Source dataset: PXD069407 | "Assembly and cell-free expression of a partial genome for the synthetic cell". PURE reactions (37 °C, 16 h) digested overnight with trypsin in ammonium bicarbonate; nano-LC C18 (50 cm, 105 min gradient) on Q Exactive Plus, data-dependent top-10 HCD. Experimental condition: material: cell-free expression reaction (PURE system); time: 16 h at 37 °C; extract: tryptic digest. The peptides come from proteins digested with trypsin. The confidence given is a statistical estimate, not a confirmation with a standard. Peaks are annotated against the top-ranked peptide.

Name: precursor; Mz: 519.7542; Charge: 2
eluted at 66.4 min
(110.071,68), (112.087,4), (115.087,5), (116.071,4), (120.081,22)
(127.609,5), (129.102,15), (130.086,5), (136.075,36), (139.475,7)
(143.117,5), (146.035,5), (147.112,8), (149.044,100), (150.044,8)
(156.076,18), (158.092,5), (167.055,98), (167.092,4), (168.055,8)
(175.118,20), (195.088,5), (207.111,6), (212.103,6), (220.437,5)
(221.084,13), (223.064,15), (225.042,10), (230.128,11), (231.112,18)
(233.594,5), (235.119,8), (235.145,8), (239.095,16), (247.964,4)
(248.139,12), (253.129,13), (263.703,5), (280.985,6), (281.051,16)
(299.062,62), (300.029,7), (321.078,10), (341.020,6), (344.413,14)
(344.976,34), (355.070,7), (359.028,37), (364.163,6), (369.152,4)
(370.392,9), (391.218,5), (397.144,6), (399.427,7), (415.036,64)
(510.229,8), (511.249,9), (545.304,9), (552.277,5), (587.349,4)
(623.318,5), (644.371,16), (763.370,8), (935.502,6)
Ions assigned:
156.076,y1
253.129,y2
552.277,y5
763.370,y7
235.119,y2-H2O
364.163,y3-H2O
248.139,a2
511.249,precursor-NH3^2
110.071,Imm-H
120.081,Imm-F
Possible sequences:
  QFPNGIEPH: fair
Neutral mass: 1037.494 Da